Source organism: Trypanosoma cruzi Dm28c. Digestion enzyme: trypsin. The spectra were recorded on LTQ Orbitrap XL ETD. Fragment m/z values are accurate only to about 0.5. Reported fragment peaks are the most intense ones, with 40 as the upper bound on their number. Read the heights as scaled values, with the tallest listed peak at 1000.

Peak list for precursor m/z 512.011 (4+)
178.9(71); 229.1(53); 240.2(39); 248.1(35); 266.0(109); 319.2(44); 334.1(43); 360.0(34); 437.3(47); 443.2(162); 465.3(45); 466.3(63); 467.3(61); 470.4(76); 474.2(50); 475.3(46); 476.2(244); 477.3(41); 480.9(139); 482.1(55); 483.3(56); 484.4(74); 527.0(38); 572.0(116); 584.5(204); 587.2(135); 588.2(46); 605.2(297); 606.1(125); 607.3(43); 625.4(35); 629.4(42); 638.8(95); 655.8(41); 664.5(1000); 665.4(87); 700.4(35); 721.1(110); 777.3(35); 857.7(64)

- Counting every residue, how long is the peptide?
  The peptide is 17 residues long.

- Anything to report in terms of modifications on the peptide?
  The answer is yes: carbamidomethylation on C4 and carbamidomethylation on C7.

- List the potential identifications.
  MTVC(cam)LLC(cam)DLVHEDIAKK
Reliability: 0.99

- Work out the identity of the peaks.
  y8 2+ (470.4); y9 2+ (527.0); y10 2+ (584.5); y11 2+ (664.5); y11 3+ (443.2); y12 2+ (721.1); y14 2+ (857.7); y14 3+ (572.0); y16 3+ (638.8); b4-H2O (474.2); b5-H2O (587.2); b6-H2O (700.4); b5 or y15 3+ (605.2); b5-H2O 13C (588.2)

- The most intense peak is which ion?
  m/z 664.5 = y11 2+; the last 11 residues (CDLVHEDIAKK), charge 2+.

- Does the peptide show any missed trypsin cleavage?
  Yes, 1: after K16.